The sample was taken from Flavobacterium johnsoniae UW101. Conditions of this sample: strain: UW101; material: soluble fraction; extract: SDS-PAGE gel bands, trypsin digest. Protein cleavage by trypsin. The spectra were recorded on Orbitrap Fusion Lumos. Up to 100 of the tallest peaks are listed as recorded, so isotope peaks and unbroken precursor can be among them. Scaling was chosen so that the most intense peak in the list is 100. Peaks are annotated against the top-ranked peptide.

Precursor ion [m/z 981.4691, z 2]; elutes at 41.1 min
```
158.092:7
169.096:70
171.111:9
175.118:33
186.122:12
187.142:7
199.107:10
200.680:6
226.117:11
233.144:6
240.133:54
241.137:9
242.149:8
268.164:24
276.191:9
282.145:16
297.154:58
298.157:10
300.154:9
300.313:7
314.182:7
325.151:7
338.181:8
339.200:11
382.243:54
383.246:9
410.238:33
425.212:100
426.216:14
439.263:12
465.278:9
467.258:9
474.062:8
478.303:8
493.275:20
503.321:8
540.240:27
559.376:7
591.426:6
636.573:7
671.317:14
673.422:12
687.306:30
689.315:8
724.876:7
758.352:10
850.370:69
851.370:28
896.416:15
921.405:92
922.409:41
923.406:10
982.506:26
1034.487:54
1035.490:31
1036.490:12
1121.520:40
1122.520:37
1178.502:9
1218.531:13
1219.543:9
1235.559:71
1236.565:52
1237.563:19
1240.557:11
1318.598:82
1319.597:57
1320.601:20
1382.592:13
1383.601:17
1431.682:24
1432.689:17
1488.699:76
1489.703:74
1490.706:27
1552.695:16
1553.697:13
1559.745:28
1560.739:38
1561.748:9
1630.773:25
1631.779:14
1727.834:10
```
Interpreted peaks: {"175.12": "y1+", "338.18": "y2+", "425.21": "y3+", "540.24": "y4+", "687.31": "y5+", "850.37": "y6+", "921.41": "y7+", "1034.49": "y8+", "1121.52": "y9+", "1235.56": "y10+", "1382.59": "y11+", "1552.70": "y13+", "896.42": "y16++", "171.11": "b2+", "268.16": "b3+", "339.20": "b4+", "410.24": "b5+", "467.26": "b6+", "158.09": "y1-NH3+", "1218.53": "y10-NH3+", "1318.60": "y11-CH4SO+", "1431.68": "y12-CH4SO+", "1488.70": "y13-CH4SO+", "1559.75": "y14-CH4SO+", "1630.77": "y15-CH4SO+", "1727.83": "y16-CH4SO+", "382.24": "a5+", "439.26": "a6+", "169.10": "PA internal", "240.13": "PAA internal", "242.15": "AGL internal", "297.15": "PAAG internal", "241.14": "PAA internal isotope", "298.16": "PAAG internal isotope", "383.25": "a5+ isotope", "426.22": "y3+ isotope", "851.37": "y6+ isotope", "922.41": "y7+ isotope", "923.41": "y7+ 2nd isotope", "1035.49": "y8+ isotope", "1036.49": "y8+ 2nd isotope", "1122.52": "y9+ isotope", "1219.54": "y10-NH3+ isotope", "1236.57": "y10+ isotope", "1237.56": "y10+ 2nd isotope", "1319.60": "y11-CH4SO+ isotope", "1320.60": "y11-CH4SO+ 2nd isotope", "1383.60": "y11+ isotope", "1432.69": "y12-CH4SO+ isotope", "1489.70": "y13-CH4SO+ isotope", "1490.71": "y13-CH4SO+ 2nd isotope", "1553.70": "y13+ isotope", "1560.74": "y14-CH4SO+ isotope", "1561.75": "y14-CH4SO+ 2nd isotope", "1631.78": "y15-CH4SO+ isotope"}
Proposed peptide: GLPAAGLM(ox)NSLAYFDSYR
Match confidence: 0.99
Calculated monoisotopic mass: 1960.9353 Da; Precursor mass error: -5.9 ppm; Cleavages seen: 16 of 17; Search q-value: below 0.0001; From protein: 6-phosphogluconate dehydrogenase, decarboxylating (Fjoh_4799, A5FAH3); Protein's organism: Flavobacterium johnsoniae; Observed mass: 1960.924 Da; Order taken from the database: G1-L2